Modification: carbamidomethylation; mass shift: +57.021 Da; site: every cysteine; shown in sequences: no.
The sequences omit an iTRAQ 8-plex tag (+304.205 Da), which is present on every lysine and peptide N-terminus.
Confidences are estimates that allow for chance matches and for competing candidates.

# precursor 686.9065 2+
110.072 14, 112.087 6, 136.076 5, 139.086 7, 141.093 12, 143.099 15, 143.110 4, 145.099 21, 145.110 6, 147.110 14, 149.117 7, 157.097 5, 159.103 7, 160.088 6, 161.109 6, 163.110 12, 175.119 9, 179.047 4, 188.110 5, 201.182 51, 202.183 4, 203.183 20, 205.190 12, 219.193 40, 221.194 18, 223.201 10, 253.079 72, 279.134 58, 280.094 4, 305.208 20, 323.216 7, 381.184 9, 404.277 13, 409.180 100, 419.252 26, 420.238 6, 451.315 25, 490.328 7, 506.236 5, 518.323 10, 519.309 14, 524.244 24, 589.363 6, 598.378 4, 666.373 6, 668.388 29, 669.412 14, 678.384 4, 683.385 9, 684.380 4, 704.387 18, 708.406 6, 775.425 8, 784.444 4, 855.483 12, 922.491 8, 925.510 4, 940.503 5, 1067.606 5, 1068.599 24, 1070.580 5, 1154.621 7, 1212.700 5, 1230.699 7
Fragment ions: 451.315 = y1+ +K; 598.378 = y2+ +F; 669.412 = y3+ +A; 784.444 = y4+ +D; 855.483 = y5+ +A; 419.252 = b1+ +N; 518.323 = b2+ +V; 589.363 = b3+ +A; 704.387 = b4+ +D; 775.425 = b5+ +A; 922.491 = b6+ +F; 490.328 = a2+; 678.384 = precursor-NH3++
Top hit: NVADAFK
Certainty: secure
Competing matches: none
Mods: only the fixed ones
Chemical formula: C48[13C]14H101N15[15N]2O17
Calculated mass: 1371.7972 Da
Mass error: +0.9 ppm
Share of listed intensity explained: 16%
Bond coverage: 6 of 6
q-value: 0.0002
Protein's organism: Penaeus vannamei
Measured neutral mass: 1371.798 Da

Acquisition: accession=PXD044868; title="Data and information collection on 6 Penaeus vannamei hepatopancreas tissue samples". Sample species: Penaeus vannamei. Sample details: material: hepatopancreas; treatment: white spot syndrome virus infection; time: 12 h post infection. Peptides were produced with trypsin as the protease. What were the spectra measured on? Q Exactive HF.